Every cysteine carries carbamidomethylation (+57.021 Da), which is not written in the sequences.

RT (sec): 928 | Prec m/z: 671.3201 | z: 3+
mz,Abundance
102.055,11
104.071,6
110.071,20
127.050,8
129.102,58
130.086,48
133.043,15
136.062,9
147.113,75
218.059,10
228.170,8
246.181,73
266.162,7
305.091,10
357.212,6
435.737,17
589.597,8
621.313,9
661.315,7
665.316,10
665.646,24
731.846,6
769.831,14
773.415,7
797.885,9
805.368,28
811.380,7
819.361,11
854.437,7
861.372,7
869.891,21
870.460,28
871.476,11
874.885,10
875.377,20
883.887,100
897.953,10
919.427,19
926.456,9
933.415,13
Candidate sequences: no reliable match

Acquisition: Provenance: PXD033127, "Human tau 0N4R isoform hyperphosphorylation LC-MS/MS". Source organism: Homo sapiens. Experimental condition: material: recombinant tau 0N4R protein; genotype: wild type tau; treatment: PKA then SAPK4 phosphorylation. The enzyme used for digestion was trypsin. Which instrument? Q Exactive.